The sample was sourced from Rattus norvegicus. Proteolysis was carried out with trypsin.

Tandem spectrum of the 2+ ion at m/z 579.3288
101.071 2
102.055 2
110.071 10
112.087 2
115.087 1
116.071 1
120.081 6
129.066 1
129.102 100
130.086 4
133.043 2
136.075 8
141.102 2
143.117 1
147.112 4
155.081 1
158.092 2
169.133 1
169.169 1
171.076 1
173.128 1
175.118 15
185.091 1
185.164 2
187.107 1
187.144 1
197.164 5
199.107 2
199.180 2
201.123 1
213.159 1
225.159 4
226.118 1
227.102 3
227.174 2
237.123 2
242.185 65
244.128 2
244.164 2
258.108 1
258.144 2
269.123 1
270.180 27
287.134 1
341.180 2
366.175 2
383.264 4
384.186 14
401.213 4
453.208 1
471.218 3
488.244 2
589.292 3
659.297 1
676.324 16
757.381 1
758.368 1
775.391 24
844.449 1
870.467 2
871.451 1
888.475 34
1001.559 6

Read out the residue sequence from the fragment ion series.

The precursor ion at m/z 579.3288 carries charge 2+, so its neutral mass is 1156.643 Da.

Reading from the C-terminal end, the y series starts at water plus a proton (19.018):
y1 175.118: +156.100 = R
y3 401.213: +226.095 = a gap, perhaps E + P
y4 488.244: +87.031 = S
y5 589.292: +101.048 = T
y6 676.324: +87.032 = S
y7 775.391: +99.067 = V
y8 888.475: +113.084 = L/I
y9 1001.559: +113.084 = L/I
Remaining mass between the last y ion and MH+: 156.09 = V with the terminal +57.02

b ladder as read from the N-terminus, with a proton (1.007) as the base:
b2 270.180: +269.173 = a gap, perhaps L/I + R
b3 383.264: +113.084 = L/I

Result: [+57.0215]-VLLVSTS[gap 226.095]R, incomplete where a mass is shown. I and L are not distinguished.

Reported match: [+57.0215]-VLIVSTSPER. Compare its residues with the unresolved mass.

226.095: PE, 226.095 by calculation
Whole peptide: calculated 1156.645 Da, measured 1156.643.

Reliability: 0.85
Marked peaks: [(175.118, "y1"), (401.213, "y3"), (488.244, "y4"), (589.292, "y5"), (676.324, "y6"), (775.391, "y7"), (888.475, "y8"), (1001.559, "y9"), (270.180, "b2"), (383.264, "b3"), (158.092, "y1-NH3"), (287.134, "y2-NH3"), (384.186, "y3-NH3"), (471.218, "y4-NH3"), (659.297, "y6-NH3"), (757.381, "y7-H2O"), (758.368, "y7-NH3"), (870.467, "y8-H2O"), (871.451, "y8-NH3"), (129.102, "a1"), (242.185, "a2"), (185.091, "int SP"), (185.164, "int IV-CO"), (187.107, "int VS"), (199.107, "int PE-CO"), (199.180, "int LI-CO"), (213.159, "int IV"), (227.102, "int PE"), (227.174, "int LI"), (102.055, "Imm-E"), (112.087, "Imm-R-NH3")]